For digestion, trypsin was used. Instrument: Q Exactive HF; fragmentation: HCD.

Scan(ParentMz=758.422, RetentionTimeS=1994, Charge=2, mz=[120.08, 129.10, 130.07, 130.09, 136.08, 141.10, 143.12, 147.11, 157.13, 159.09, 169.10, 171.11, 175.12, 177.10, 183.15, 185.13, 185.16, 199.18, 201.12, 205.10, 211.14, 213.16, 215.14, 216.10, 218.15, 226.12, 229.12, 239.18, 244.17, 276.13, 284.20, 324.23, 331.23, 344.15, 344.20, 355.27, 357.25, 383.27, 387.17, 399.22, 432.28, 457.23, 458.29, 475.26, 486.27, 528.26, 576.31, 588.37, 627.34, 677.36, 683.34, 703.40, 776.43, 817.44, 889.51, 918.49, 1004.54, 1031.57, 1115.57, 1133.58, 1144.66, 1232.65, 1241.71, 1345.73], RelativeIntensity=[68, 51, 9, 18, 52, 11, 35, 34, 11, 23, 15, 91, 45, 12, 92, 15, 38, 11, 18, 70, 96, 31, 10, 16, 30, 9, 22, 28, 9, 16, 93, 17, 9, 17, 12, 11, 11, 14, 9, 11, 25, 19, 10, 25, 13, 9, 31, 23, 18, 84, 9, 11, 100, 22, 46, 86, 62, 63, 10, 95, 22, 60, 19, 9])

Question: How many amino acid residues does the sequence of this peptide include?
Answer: 15 residues.

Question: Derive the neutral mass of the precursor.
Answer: 1514.829 Da, where the mass equals 2 times (m/z − 1.00728).

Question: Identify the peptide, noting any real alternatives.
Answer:
1. VAIVEDIVTTGGSVR [99%]

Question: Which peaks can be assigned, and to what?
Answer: a(2) at 143.12, internal-AI-CO at 157.13, b(2) at 171.11, y(1) at 175.12, internal-AI at 185.13, internal-IV-CO at 185.16, internal-VT at 201.12, internal-IV at 213.16, internal-TGG at 216.10, internal-VE at 229.12, b(3) at 284.20, internal-VED at 344.15, a(4) at 355.27, b(4) at 383.27, internal-IVED at 457.23, y(5) at 475.26, y(6) at 576.31, b(6) at 627.34, y(7) at 677.36, y(8) at 776.43, y(9) at 889.51, y(10) at 1004.54, y(11)-H2O at 1115.57, y(11) at 1133.58, y(12) at 1232.65, y(13) at 1345.73

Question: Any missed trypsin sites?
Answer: The peptide contains none.